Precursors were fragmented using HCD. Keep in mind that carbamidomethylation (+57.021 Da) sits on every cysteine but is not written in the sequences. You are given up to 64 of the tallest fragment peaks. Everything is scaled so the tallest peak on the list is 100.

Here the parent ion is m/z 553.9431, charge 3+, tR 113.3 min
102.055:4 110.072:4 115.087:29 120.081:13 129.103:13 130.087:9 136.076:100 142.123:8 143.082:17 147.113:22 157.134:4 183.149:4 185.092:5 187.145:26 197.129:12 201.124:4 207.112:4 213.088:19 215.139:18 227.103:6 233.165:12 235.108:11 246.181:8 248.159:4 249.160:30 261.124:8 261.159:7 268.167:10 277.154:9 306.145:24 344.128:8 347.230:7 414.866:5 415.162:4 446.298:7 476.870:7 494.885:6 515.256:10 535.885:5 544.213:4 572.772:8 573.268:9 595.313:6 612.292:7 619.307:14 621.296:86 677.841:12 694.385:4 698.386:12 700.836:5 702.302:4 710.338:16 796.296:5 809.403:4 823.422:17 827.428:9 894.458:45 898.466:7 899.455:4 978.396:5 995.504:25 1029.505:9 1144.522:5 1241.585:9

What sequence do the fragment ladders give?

In neutral form, the 3+ precursor at m/z 553.9431 has a mass of 1658.807 Da.

y series, reading in from the C-terminus, initial value water plus a proton (19.018):
y1 147.113: +128.095 = K
y2 246.181: +99.068 = V
y3 347.230: +101.049 = T
y4 446.298: +99.068 = V
y6 698.386: +252.088 = perhaps D + H (order unknown)
y7 827.428: +129.042 = E
y8 898.466: +71.038 = A
y9 1029.505: +131.039 = M
y10 1144.522: +115.017 = D
y11 1241.585: +97.063 = P
What remains between the final y ion and the whole peptide (MH+)? 418.23 = an unresolved gap

b ladder from the N-terminus, baseline proton = 1.007:
b2 143.082: +142.075 = tentatively A + A
b3 306.145: +163.063 = Y

b 306.145 plus y 1241.585 differs from the neutral mass plus two protons by 113.09 = L/I

The steps fix {142.075}YLPDMAE{252.088}VTVK, where a mass stands for residues that they leave open. Mass does not tell L from I, so L stands for either.

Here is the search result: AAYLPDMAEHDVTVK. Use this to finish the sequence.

142.075: AA, 142.074 by calculation
252.088: HD, 252.086 by calculation
Whole peptide: calculated 1658.797 Da, measured 1658.807.

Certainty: firm, 99%
Explained peaks: 147.11 [y1], 246.18 [y2], 347.23 [y3], 446.30 [y4], 698.39 [y6], 827.43 [y7], 898.47 [y8], 1029.51 [y9], 515.26 [y9 2+], 1144.52 [y10], 572.77 [y10 2+], 1241.59 [y11], 621.30 [y11 2+], 677.84 [y12 2+], 143.08 [b2], 306.15 [b3], 129.10 [y1-H2O], 130.09 [y1-NH3], 215.14 [y4-NH3 2+], 612.29 [y11-H2O 2+], 115.09 [a2], 185.09 [int PD-CO], 201.12 [int VT], 207.11 [int AY-CO], 213.09 [int PD], 235.11 [int AY], 249.16 [int YL-CO], 277.15 [int YL], 344.13 [int PDM], 415.16 [int PDMA], 102.06 [imm. E], 110.07 [imm. H], 136.08 [imm. Y], 573.27 [y10 2+ iso1]